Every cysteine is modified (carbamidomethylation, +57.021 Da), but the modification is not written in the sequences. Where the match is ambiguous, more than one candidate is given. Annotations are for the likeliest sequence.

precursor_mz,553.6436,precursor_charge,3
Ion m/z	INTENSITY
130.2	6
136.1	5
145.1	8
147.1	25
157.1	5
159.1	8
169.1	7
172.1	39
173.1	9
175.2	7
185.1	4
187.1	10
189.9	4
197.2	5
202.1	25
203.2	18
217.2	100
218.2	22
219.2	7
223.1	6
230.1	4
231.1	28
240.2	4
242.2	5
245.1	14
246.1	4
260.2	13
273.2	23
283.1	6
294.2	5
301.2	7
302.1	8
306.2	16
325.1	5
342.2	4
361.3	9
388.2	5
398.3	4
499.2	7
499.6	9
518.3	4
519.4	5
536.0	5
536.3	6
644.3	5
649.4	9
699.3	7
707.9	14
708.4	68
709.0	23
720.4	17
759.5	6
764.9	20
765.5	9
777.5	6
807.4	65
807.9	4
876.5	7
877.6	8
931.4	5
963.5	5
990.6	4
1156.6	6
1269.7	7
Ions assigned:
y(1) +K 147.1
y(2) +L 260.2
y(3) +T 361.3
y(5) +SA 519.4
y(15)^2 707.9
y(16)^2 +L 764.9
b(2) +ML 245.1
b(3) +G 302.1
b(4)^2 +A 187.1
y(2)-18 242.2
y(13)-17 1269.7
a(2) 217.2
Likeliest peptide: MLGATVRPVASGSATLK, confident
Elemental formula: C71H127N21O22S
Theoretical neutral mass: 1657.9185 Da
Precursor error: -5.8 ppm
Cleavages seen: 8 of 16
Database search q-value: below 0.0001
Species: Prymnesium parvum
Observed mass: 1657.909 Da
Stretches of unproven order: T5-G12, S13-A14

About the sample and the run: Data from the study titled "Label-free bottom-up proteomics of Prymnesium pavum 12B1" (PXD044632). This one is from Prymnesium parvum. Conditions of this sample: strain: 12B1; material: lyophilized cell pellet; extract: tryptic peptides (urea/SDS lysate). The protease used was trypsin. MS instrument: Orbitrap Fusion | fragmentation: HCD. Fragment masses are of low resolution, good to about 0.5 m/z.